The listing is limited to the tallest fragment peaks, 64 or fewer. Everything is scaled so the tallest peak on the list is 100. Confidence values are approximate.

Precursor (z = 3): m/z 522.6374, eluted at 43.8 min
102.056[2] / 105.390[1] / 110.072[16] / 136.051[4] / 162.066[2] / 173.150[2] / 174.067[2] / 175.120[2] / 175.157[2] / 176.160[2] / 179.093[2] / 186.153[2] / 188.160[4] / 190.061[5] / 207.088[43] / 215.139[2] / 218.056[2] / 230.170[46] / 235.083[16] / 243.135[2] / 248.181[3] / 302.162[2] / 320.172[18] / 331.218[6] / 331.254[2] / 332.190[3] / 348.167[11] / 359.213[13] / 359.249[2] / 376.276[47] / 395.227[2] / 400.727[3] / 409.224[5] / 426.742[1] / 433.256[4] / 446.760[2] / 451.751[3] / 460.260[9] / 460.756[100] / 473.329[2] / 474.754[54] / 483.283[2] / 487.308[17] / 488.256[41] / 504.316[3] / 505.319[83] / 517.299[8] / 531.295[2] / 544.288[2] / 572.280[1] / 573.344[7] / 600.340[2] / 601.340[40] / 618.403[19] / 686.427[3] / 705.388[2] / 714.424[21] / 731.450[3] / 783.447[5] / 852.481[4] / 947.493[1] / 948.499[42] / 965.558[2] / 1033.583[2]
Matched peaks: 376.276 [y1 +K[+229.1629]], 505.319 [y2 +E], 618.403 [y3 +L], 852.481 [y5 +D[-18.0106]H], 426.742 [y5++], 965.558 [y6 +L], 483.283 [y6++], 359.213 [b1 +[+229.1629]-E], 488.256 [b2 +E], 601.340 [b3 +L], 714.424 [b4 +L], 948.499 [b6 +D[-18.0106]H], 474.754 [b6++], 531.295 [b7++ +L], 359.249 [y1-NH3], 487.308 [y2-H2O], 331.218 [a1], 460.260 [a2], 573.344 [a3], 686.427 [a4], 783.447 [parent++], 207.088 [internal-D[-18.0106]H-CO], 215.139 [internal-EL-CO], 235.083 [internal-D[-18.0106]H], 243.135 [internal-EL], 348.167 [internal-LD[-18.0106]H], 102.056 [immonium E], 110.072 [immonium H], 230.170 [intact tag]
Rank 1: [+229.1629]-EELLD[-18.0106]HLEK[+229.1629] - fairly confident
Molecular formula: C65[13C]8H118N14[15N]2O21
Monoisotopic mass: 1564.8867 Da
Matched intensity: 73%
Protein match: Tropomodulin-1 (Tmod1, P49813)
Location: 65-73
Taxon: Mus musculus
Observed mass: 1564.890 Da
Order not fixed by the main ion series: D5-H6

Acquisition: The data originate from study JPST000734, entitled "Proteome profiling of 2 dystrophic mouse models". The sample was taken from Mus musculus. Conditions of this sample: strain: C57BL/6 background; material: tibialis anterior muscle; health: mixed: healthy and Duchenne muscular dystrophy models; time: 16 weeks of age; multiplexed genotypes: wild type, mdx, mdx52 (3 mice each); fraction: IEF fraction 37. Digestion: trypsin. The instrument in this experiment was Q Exactive; ions were fragmented by HCD.